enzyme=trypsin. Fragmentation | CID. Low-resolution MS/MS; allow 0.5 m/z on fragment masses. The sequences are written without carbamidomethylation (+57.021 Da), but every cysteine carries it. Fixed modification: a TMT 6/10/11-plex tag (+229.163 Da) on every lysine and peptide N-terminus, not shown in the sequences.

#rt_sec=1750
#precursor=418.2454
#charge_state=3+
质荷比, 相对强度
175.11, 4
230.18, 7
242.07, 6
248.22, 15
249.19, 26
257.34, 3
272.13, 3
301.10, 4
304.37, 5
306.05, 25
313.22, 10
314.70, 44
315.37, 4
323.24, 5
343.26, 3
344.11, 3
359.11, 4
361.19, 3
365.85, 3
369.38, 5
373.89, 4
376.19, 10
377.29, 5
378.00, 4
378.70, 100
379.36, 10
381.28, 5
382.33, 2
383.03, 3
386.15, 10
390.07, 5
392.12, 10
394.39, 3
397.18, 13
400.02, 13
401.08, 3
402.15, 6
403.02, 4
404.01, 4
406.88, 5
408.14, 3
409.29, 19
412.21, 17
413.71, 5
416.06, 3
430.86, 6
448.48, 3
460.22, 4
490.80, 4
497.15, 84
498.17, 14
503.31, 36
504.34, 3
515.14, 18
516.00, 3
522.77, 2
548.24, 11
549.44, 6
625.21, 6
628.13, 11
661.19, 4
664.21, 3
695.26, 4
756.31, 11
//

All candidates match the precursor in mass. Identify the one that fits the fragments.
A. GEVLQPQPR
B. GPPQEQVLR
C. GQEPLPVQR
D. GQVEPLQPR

A - GEVLQPQPR.

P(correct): 0.99
Assigned peaks: y4++ 249.19; y2 272.13; y5++ 313.22; b4++ 314.70; b5++ 378.70; y3-NH3 383.03; y3 400.02; y3 isotope 401.08; p-H2O+++ 412.21; b2 416.06; y4 497.15; y4 isotope 498.17; b3 515.14; b3 isotope 516.00; y5 625.21; b4 628.13; b5 756.31